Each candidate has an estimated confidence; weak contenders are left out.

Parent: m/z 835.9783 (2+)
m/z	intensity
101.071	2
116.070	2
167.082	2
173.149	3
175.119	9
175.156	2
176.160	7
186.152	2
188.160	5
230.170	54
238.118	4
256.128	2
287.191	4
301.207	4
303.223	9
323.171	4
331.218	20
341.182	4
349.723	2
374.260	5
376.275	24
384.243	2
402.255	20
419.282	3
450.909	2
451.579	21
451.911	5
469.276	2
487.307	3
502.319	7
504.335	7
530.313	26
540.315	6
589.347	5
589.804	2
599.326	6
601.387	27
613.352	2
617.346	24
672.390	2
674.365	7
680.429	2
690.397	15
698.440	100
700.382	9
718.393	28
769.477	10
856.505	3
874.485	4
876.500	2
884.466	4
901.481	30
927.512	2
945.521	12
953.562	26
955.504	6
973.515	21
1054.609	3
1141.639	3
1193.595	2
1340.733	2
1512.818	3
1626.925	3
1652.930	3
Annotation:
376.28,y1
504.34,y2
601.39,y3
698.44,y4
769.48,y5
856.51,y6
953.56,y7
1054.61,y8
1141.64,y9
1340.73,y11
331.22,b1
402.26,b2
530.31,b3
617.35,b4
718.39,b5
973.52,b8
487.31,y2-NH3
680.43,y4-H2O
384.24,b2-H2O
700.38,b5-H2O
884.47,b7-H2O
955.50,b8-H2O
303.22,a1
374.26,a2
502.32,a3
589.35,a4
690.40,a5
945.52,a8
238.12,PSA-H2O internal
256.13,PSA internal
323.17,PPQ internal
101.07,Imm-Q
230.17,intact tag
Top candidate: (+229.16)-TAQSTPSAPPQK(+229.16)
Confidence: confident
Modified residues: a TMT 6/10/11-plex tag on the N-terminus and a TMT 6/10/11-plex tag on K12 | Chemical formula: C67[13C]8H125N17[15N]2O23 | Precursor error: +0.9 ppm | Matched intensity: 76% | Bond coverage: 11 of 11 | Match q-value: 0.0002 | Protein's organism: Homo sapiens | Observed mass: 1669.942 Da | Order taken from the database: none

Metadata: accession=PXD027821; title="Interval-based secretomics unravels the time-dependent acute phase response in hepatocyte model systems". The sample originates from Homo sapiens. Enzyme used for proteolysis: trypsin. Analysis was carried out on Q Exactive.